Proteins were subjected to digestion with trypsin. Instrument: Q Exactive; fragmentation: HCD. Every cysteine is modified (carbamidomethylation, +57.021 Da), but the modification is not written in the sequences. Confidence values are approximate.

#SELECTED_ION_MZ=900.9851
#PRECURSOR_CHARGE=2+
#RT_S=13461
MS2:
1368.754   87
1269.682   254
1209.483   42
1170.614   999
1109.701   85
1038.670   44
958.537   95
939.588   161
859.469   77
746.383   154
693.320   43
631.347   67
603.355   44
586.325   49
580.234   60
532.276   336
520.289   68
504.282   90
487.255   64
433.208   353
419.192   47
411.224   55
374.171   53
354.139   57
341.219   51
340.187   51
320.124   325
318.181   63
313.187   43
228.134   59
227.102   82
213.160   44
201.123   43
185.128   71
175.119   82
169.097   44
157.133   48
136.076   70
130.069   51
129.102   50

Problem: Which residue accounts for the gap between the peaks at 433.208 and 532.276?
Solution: It works out to 99.068, which fits valine (V) (residue mass 99.068).

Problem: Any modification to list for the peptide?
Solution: No.

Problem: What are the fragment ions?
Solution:
mz,ion
175.119,y1
520.289,y4
746.383,y6
859.469,y7
958.537,y8
1170.614,y10
1269.682,y11
1368.754,y12
320.124,b3
433.208,b4
532.276,b5
631.347,b6
504.282,a5
213.160,int(LV)
227.102,int(PE)
318.181,int(GFL)
340.187,int(LPE)
411.224,int(VVPD)

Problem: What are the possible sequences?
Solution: DGFLVVPDVLPEPTFR (0.90)

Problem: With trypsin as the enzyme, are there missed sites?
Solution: It has none.

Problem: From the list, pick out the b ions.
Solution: b3, b4, b5 and b6.

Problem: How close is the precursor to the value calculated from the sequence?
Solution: That is an error of +5.5 ppm, since the calculated m/z is 900.9802.